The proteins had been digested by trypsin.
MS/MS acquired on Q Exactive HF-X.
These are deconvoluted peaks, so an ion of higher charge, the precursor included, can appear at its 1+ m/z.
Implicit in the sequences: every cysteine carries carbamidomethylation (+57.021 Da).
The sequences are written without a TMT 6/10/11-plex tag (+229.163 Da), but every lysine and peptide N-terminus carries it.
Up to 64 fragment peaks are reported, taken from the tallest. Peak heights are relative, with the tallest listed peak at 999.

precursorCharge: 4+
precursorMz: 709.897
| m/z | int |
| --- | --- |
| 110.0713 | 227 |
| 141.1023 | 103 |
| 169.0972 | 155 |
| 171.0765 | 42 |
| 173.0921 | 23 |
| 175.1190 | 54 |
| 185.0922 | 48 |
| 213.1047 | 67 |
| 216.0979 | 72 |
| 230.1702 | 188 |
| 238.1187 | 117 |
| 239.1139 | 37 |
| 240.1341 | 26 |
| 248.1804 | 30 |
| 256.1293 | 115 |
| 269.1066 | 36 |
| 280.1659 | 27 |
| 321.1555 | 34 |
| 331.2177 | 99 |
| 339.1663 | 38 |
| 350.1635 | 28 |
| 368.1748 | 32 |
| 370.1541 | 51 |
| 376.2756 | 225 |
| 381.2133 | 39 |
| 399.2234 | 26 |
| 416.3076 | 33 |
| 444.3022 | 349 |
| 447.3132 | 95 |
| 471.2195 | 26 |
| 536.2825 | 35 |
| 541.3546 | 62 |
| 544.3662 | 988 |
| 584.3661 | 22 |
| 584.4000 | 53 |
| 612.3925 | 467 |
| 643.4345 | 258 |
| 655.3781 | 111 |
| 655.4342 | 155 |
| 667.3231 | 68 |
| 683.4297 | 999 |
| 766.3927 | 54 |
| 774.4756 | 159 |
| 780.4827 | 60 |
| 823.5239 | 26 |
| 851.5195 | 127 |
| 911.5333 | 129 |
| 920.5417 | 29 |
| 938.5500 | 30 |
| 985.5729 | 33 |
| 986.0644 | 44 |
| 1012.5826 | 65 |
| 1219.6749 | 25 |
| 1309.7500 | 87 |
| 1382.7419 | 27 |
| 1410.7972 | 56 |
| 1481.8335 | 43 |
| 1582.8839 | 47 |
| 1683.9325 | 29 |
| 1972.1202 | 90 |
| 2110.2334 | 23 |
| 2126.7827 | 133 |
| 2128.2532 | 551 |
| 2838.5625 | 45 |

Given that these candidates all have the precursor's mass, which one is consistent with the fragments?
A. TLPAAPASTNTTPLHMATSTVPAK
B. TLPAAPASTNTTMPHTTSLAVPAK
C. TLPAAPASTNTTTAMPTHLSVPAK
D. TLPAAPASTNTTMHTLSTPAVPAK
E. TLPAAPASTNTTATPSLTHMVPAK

TLPAAPASTNTTATPSLTHMVPAK, choice E. Number of matched b and y ions: 15 for A, 15 for B, 17 for C, 15 for D and 21 for E.

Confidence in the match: secure
Peak assignments: 376.2756 [y1] | 447.3132 [y2] | 544.3662 [y3] | 643.4345 [y4] | 774.4756 [y5] | 911.5333 [y6] | 1012.5826 [y7] | 1309.7500 [y10] | 655.3781 [y10++] | 1410.7972 [y11] | 1481.8335 [y12] | 1582.8839 [y13] | 1683.9325 [y14] | 331.2177 [b1] | 444.3022 [b2] | 541.3546 [b3] | 612.3925 [b4] | 683.4297 [b5] | 780.4827 [b6] | 851.5195 [b7] | 938.5500 [b8] | 920.5417 [b8-H2O] | 416.3076 [a2] | 584.4000 [a4] | 655.4342 [a5] | 823.5239 [a7] | 141.1023 [int PA-CO] | 169.0972 [int PA] | 173.0921 [int TA] | 185.0922 [int PS] | 216.0979 [int TN] | 238.1187 [int PAS-H2O] | 239.1139 [int TH] | 240.1341 [int PAA] | 256.1293 [int PAS] | 269.1066 [int HM] | 368.1748 [int HMV] | 370.1541 [int THM] | 399.2234 [int TPSL] | 471.2195 [int PASTN] | 536.2825 [int PSLTH] | 667.3231 [int PSLTHM] | 110.0713 [imm. H] | 230.1702 [tag ion]